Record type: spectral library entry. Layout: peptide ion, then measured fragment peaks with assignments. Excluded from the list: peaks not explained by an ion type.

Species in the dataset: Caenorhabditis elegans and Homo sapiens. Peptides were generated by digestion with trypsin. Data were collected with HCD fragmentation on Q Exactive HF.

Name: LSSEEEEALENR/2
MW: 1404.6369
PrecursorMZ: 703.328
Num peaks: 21
102.056 32 imm E
173.129 79 a2
175.120 69 y1
183.113 30 b2-H2O
189.087 43 SE-CO internal
201.124 61 b2
217.082 57 SE internal
241.082 30 EE-H2O internal
259.093 42 EE internal
270.145 47 b3-H2O
289.162 80 y2
346.123 33 SEE internal
418.206 51 y3
531.289 58 y4
602.327 98 y5
731.370 72 y6
860.412 100 y7
989.454 86 y8
1118.502 30 y9
1205.533 67 y10
1292.560 44 y11
Probability: 0.99

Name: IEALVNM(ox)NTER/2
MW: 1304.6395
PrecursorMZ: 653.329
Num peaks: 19
102.055 15 imm E
157.134 14 AL-CO internal
175.120 33 y1
185.129 15 AL internal
201.088 12 EA internal
214.119 16 VN internal
215.139 86 a2
243.134 100 b2
304.162 13 y2
314.171 81 b3
519.253 9 y4
716.331 36 y6-CH4SO
780.331 41 y6
815.401 33 y7-CH4SO
879.402 22 y7
928.486 18 y8-CH4SO
992.481 11 y8
999.526 34 y9-CH4SO
1063.509 27 y9
Probability: 0.99

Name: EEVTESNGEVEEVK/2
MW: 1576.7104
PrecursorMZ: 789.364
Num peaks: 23
129.102 19 y1-H2O
130.086 15 y1-NH3
147.113 30 y1
173.128 36 VT-CO internal
183.112 15 VT-H2O internal
201.123 31 VT internal
231.097 49 a2
241.082 33 b2-H2O
246.181 20 y2
259.092 100 b2
340.149 18 b3-H2O
357.213 11 y3-H2O
358.160 20 b3
375.223 9 y3
441.196 18 b4-H2O
504.263 21 y4
603.332 15 y5
903.434 16 y8
973.451 9 y9-NH3
974.460 11 y9-NH3+i
990.470 44 y9
1119.517 29 y10
1220.561 34 y11
Probability: 0.99

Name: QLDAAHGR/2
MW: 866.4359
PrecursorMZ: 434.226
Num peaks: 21
84.045 58 imm Q-NH3
86.097 44 imm L/I
88.040 20 imm D
101.071 31 a1
110.072 75 imm H
175.119 64 y1
214.155 62 a2
220.622 24 y4^2
224.140 24 b2-H2O
225.124 34 b2-NH3
232.141 51 y2
256.140 25 y5^2
313.653 21 y6^2
339.165 23 b3-H2O
340.151 36 b3-NH3
369.201 52 y3
425.220 75 p-H2O^2
425.714 34 p-NH3^2
440.236 45 y4
511.273 55 y5
626.303 100 y6
Probability: 0.99

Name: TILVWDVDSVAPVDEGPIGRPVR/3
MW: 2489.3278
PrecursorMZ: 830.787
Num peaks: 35
175.119 13 y1
185.165 12 LV-CO internal
187.144 87 a2
213.160 7 LV internal
215.139 100 b2
227.176 4 IL internal
284.125 4 EGP internal
286.155 4 VW internal
328.223 65 b3
371.240 11 y3
383.192 4 APVD internal
399.296 4 a4
401.180 10 VWD internal
426.265 10 y8^2
427.293 10 b4
490.785 41 y9^2
498.220 5 PVDEG internal
516.211 4 WDVD internal
637.845 4 y12-NH3^2
646.361 24 y12^2
681.878 24 y13^2
731.412 9 y14^2
774.929 67 y15^2
832.443 33 y16^2
851.524 10 y8
881.977 42 y17^2
939.491 42 y18^2
963.546 4 y9-NH3
980.564 25 y9
1032.530 74 y19^2
1082.065 27 y20^2
1138.612 22 y21^2
1274.685 12 y12-NH3
1291.715 8 y12
1345.731 6 y13-NH3
Probability: 0.99